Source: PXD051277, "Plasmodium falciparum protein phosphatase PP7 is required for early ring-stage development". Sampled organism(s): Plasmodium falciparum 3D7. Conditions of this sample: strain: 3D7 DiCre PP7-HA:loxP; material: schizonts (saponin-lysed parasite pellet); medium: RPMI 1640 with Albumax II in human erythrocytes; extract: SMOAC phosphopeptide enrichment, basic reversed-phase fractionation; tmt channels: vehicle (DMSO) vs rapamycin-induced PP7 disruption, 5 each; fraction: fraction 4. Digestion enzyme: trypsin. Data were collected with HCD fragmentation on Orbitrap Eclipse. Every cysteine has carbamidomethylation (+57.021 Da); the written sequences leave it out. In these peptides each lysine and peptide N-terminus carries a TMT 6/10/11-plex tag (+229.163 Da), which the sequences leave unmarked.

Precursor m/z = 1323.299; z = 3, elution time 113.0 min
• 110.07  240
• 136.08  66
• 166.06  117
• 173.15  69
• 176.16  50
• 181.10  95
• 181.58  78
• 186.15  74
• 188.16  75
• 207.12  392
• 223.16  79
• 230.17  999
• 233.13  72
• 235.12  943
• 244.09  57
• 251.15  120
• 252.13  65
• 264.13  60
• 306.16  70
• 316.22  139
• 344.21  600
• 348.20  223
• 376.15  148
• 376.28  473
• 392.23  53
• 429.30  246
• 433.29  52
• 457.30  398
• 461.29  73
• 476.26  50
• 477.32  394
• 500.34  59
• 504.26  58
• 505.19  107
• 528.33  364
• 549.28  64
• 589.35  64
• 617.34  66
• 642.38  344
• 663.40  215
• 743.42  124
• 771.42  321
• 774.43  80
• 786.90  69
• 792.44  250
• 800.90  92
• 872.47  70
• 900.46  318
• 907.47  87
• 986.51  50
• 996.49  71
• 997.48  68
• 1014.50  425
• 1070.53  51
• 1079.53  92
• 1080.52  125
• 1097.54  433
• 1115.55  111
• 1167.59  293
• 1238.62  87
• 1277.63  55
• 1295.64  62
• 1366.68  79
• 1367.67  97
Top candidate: NLANEENT[+79.9663]PTAPHLIENQYAAEAPYDEWTK 0.55; NLANEENTPT[+79.9663]APHLIENQYAAEAPYDEWTK 0.40
The peaks do not settle the modification site.
Taxon: Plasmodium falciparum
What each peak is, assuming the first:
ion	m/z
y1	376.28
y2	477.32
y3	663.40
y4	792.44
y5	907.47
y6	1070.53
y7	1167.59
y8	1238.62
y9	1367.67
b1	344.21
b2	457.30
b3	528.33
b4	642.38
b5	771.42
b6	900.46
b7	1014.50
y4-H2O	774.43
b7-H2O	996.49
b7-NH3	997.48
b8-H3PO4	1097.54
b10-H3PO4	1295.64
b11-H3PO4	1366.68
b13-H3PO4++	800.90
a1	316.22
a2	429.30
a3	500.34
a5	743.42
a6	872.47
a7	986.51
int. PH-CO	207.12
int. HL-CO	223.16
int. PH	235.12
int. NE	244.09
int. HL	251.15
int. APH	306.16
int. PHL	348.20
int. PYD	376.15
int. PHLI	461.29
int. PTAPH	504.26
int. PYDE	505.19
int. PTAPHL	617.34
imm. H	110.07
imm. Y	136.08
tag ion	230.17